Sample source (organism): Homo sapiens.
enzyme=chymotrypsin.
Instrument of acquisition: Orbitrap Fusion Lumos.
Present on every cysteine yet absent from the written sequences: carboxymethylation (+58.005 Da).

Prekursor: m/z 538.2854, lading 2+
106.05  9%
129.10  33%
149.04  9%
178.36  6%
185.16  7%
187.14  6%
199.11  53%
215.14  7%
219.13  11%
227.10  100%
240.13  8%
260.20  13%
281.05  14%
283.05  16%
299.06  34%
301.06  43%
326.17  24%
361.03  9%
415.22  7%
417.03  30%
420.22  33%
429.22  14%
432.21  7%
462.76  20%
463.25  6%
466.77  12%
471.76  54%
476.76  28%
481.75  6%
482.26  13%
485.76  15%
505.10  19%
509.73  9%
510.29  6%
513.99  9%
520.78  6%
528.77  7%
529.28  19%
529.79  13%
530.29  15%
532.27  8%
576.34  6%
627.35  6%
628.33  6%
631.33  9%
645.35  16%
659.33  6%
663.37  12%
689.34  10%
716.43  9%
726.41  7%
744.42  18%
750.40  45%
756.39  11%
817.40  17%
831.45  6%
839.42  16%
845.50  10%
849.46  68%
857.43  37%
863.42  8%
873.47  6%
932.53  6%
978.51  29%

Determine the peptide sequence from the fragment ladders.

A precursor at m/z 538.2854 with charge 2+ means a neutral mass of 1074.556 Da.

The y-ion series, read from the C-terminus, with a start of 19.018 (water plus a proton):
y1 106.05: +87.03 = S
y2 219.13: +113.08 = L/I
y ion 576.34: +357.21 = a gap (residues unknown)
y ion 663.37: +87.03 = S
y ion 750.40: +87.03 = S
y ion 849.46: +99.06 = V
y ion 978.51: +129.05 = E
What remains between the final y ion and the whole peptide (MH+)? 97.05 = P

For the b series, read from the N-terminus and start from a proton (1.007):
b2 227.10: +226.09 = possibly E + P (order not shown)
b3 326.17: +99.07 = V
b ion 628.33: +302.16 = a gap (residues unknown)
b ion 756.39: +128.06 = possibly Q, or A + G (order not shown)
b ion 857.43: +101.04 = T
Remainder from the last b ion to MH+ minus water: 200.12 = possibly L/I + S, or T + V (order not shown)

Joining the ladders at b 628.33 and y 576.34: 128.10 = K

These singly charged ions give only part of the sequence: PEVSSK{128.06}TLS. I and L are not distinguished.

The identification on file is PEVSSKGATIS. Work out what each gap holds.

GA accounts for the 128.06 gap (calc. 128.059).
Its calculated mass is 1074.556 Da, and the precursor gives 1074.556.

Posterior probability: 0.99
Assigned peaks: y1 = 106.05 | y2 = 219.13 | y6 = 576.34 | y7 = 663.37 | y8 = 750.40 | y9 = 849.46 | y10 = 978.51 | b2 = 227.10 | b3 = 326.17 | b6 = 628.33 | b8 = 756.39 | b9 = 857.43 | b9(2+) = 429.22 | b10(2+) = 485.76 | y7-H2O = 645.35 | y9-H2O = 831.45 | b9-H2O = 839.42 | b9-H2O(2+) = 420.22 | b10-H2O(2+) = 476.76 | a2 = 199.11 | p-H2O(2+) = 529.28 | TI-CO internal = 187.14 | TI internal = 215.14